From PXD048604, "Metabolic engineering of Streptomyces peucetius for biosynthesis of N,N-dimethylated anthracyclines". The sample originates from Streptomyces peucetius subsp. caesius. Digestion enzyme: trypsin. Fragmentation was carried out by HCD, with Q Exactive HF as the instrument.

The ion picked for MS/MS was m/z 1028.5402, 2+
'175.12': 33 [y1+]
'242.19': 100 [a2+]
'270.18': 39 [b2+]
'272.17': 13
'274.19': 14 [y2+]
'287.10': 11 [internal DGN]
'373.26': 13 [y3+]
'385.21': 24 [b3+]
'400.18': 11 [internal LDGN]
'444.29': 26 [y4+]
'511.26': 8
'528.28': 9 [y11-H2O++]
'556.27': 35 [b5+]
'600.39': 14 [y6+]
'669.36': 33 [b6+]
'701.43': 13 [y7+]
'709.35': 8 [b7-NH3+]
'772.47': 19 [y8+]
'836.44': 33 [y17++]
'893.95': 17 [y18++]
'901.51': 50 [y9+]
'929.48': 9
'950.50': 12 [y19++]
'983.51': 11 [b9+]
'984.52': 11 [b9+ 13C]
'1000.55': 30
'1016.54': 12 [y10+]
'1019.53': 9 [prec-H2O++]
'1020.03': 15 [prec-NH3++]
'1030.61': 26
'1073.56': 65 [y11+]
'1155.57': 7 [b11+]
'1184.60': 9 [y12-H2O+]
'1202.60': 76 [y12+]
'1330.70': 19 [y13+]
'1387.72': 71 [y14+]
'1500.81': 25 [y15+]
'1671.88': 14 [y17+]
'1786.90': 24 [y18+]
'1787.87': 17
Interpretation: (+57.02)-VLDGNLGKEGDEATGVAVVR
ID confidence: probable
Mods: carbamidomethylation on the N-terminus | Error: +3.0 ppm | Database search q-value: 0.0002 | Residues whose order the peaks leave open: G4-N5, G15-V16